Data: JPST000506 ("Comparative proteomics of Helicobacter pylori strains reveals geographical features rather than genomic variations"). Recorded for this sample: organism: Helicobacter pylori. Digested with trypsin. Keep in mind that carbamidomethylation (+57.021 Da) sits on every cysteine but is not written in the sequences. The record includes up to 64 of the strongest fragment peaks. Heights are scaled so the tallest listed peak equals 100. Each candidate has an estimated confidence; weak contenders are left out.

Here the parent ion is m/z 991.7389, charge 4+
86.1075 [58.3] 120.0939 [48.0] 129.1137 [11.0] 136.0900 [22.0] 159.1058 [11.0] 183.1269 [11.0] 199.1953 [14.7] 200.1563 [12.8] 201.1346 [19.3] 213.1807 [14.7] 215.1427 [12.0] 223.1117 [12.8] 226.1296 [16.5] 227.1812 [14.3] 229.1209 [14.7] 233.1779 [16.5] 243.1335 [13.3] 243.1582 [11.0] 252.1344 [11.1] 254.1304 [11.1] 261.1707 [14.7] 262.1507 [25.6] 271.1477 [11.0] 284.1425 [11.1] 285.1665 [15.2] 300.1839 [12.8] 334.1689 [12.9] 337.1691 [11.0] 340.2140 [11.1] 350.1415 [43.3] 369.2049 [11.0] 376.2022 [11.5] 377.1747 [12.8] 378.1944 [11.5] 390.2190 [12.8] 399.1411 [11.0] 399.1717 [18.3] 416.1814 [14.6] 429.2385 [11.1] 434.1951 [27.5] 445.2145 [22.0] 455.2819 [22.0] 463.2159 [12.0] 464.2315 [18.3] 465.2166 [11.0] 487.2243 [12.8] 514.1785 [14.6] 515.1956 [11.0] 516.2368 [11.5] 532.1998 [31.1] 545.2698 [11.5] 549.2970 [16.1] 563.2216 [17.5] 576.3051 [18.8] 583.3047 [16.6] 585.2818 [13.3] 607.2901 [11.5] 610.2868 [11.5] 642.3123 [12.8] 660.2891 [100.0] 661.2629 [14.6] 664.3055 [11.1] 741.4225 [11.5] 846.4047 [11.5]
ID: SDFLIIENVGNLVCPSSYNLGAAMNIVLLSVPEGDDK - low, 60%
Neutral mass: 3962.926 Da
Annotation:
y(2): 262.1507
internal-NVG: 271.1477
b(3): 350.1415
y(3): 377.1747
y(4)-H2O: 416.1814
y(4): 434.1951
b(4)-H2O: 445.2145
b(4): 463.2159
internal-PEGDD: 514.1785
y(5): 563.2216
b(5): 576.3051
y(6): 660.2891
y(8): 846.4047